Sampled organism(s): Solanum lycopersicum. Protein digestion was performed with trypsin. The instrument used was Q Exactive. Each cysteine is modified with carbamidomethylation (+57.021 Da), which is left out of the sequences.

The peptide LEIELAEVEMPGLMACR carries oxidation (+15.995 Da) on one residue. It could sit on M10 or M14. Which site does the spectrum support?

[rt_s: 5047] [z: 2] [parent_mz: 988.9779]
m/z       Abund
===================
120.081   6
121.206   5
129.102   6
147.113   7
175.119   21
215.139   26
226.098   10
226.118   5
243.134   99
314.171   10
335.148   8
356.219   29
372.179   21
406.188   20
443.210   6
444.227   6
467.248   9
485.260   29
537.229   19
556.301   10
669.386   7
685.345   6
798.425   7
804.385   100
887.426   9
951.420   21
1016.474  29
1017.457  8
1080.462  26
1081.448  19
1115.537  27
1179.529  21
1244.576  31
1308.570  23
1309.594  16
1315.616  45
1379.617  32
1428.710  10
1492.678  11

It sits on M10: LEIELAEVEM[Oxidation]PGLMACR. y4 at 537.229 and y7 at 804.385: consistent with M10, not with M14.

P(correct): 99%
Fragment matches: 175.119 y1 +R, 335.148 y2 +C, 406.188 y3 +A, 537.229 y4 +M, 804.385 y7 +PGL, 951.420 y8 +M[Oxidation], 1080.462 y9 +E, 1179.529 y10 +V, 1308.570 y11 +E, 1379.617 y12 +A, 1492.678 y13 +L, 243.134 b2 +LE, 356.219 b3 +I, 485.260 b4 +E, 669.386 b6 +LA, 798.425 b7 +E, 887.426 y8-CH4SO, 1115.537 y10-CH4SO, 1244.576 y11-CH4SO, 1315.616 y12-CH4SO, 467.248 b4-H2O, 215.139 a2, 314.171 internal-ELA, 372.179 internal-EIE, 443.210 internal-ELAE